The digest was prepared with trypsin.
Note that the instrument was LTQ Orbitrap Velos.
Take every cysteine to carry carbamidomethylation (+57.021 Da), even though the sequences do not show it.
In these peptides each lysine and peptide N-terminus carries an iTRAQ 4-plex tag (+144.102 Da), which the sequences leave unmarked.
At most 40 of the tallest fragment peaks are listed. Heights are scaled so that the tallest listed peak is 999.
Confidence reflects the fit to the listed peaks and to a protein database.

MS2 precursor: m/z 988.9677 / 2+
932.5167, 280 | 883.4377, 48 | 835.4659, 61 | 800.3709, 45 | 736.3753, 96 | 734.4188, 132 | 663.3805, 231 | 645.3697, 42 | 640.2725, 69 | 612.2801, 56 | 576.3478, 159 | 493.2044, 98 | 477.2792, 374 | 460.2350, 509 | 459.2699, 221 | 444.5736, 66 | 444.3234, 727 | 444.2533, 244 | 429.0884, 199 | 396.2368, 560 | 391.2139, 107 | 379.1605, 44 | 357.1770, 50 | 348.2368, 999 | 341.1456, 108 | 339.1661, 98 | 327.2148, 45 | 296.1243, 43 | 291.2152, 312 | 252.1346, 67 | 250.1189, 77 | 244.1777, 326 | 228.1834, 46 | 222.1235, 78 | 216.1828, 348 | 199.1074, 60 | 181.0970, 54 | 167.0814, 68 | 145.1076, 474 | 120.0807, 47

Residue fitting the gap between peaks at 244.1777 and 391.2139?
Between the peaks lies a gap of 147.0362, matching methionine (M) with oxidation, for which the residue mass is 147.0354.

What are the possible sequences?
VM(+15.99)S(+79.97)PENFPTASVEGK, 99%

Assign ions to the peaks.
- 348.2368: y2+
- 460.2350: b3-H3PO4+
- 477.2792: y3+
- 216.1828: a1+
- 244.1777: b1+
- 291.2152: y1+
- 932.5167: y8+
- 663.3805: y5+
- 459.2699: y3-H2O+
- 576.3478: y4+
- 734.4188: y6+
- 341.1456: int(PEN)
- 391.2139: b2+
- 835.4659: y7+
- 199.1074: int(PT)
- 181.0970: int(PT-H2O)
- 357.1770: int(PTAS)
- 120.0807: F immonium
- 327.2148: b2-CH4SO+
- 800.3709: b6-H3PO4+
- 645.3697: y5-H2O+